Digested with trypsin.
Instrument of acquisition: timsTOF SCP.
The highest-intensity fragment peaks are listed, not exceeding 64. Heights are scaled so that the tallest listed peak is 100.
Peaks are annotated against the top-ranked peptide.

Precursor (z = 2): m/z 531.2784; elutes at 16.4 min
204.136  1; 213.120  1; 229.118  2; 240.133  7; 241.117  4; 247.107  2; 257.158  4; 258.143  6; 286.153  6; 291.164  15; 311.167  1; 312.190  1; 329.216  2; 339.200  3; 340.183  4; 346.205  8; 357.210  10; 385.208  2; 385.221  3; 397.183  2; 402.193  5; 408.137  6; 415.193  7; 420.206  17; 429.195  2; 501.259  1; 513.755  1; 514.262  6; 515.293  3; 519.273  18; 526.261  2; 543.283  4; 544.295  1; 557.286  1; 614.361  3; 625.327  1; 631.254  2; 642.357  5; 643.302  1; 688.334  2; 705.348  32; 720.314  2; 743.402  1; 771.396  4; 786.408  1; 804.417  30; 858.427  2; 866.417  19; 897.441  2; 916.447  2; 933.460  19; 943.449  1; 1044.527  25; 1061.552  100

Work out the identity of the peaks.
291.164 is y3; 420.206 is y4; 519.273 is y5; 705.348 is y6; 804.417 is y7; 933.460 is y8; 258.143 is b2; 357.210 is b3; 543.283 is b4; 642.357 is b5; 771.396 is b6; 858.427 is b7; 402.193 is y4-H2O; 501.259 is y5-H2O; 786.408 is y7-H2O; 240.133 is b2-H2O; 241.117 is b2-NH3; 339.200 is b3-H2O; 340.183 is b3-NH3; 526.261 is b4-NH3; 625.327 is b5-NH3; 897.441 is b8-H2O; 329.216 is a3; 515.293 is a4; 614.361 is a5; 743.402 is a6; 1061.552 is parent; 229.118 is int. EV; 286.153 is int. VW; 385.221 is int. VWV; 397.183 is int. EVW-H2O; 415.193 is int. EVW; 514.262 is int. EVWV

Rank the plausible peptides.
KEVWVESGK, probability 0.99

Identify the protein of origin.
Laccase BP76 (A0A0S3AND7), residues 273 to 281.